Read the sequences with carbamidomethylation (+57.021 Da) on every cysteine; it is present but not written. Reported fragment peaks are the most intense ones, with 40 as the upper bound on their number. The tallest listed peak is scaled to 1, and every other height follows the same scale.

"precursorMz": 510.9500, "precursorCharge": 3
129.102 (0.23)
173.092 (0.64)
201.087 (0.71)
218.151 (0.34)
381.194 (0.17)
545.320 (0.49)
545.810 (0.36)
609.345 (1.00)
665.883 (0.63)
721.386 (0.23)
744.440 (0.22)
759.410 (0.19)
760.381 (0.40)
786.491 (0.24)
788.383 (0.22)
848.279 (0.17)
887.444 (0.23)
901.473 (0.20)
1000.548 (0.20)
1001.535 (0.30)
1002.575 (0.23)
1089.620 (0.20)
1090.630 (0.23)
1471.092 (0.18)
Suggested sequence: AELGASSEKLDVIAK
Chance of being right: 0.90
Modified residues: none | Molecular formula: C66H115N17O24 | Precursor mass error: -1.3 ppm | Intensity explained: 61%
Labelled peaks:
129.102 (0.23) y1-H2O
173.092 (0.64) a2
201.087 (0.71) b2
218.151 (0.34) y2
381.194 (0.17) ?
545.320 (0.49) y5
545.810 (0.36) ?
609.345 (1.00) y12^2
665.883 (0.63) y13^2
721.386 (0.23) y14-H2O^2
744.440 (0.22) ?
759.410 (0.19) ?
760.381 (0.40) ?
786.491 (0.24) ?
788.383 (0.22) ?
848.279 (0.17) ?
887.444 (0.23) ?
901.473 (0.20) ?
1000.548 (0.20) ?
1001.535 (0.30) ?
1002.575 (0.23) y9
1089.620 (0.20) y10
1090.630 (0.23) y10 13C
1471.092 (0.18) ?

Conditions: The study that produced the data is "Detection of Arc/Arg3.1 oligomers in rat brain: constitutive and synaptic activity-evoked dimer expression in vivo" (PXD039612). The sample was taken from Rattus norvegicus. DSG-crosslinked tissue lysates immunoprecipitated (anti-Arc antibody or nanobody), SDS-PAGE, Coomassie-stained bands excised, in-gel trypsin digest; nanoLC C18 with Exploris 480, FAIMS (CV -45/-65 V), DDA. Proteolysis: trypsin. Instrument and fragmentation method: Orbitrap Exploris 480, HCD.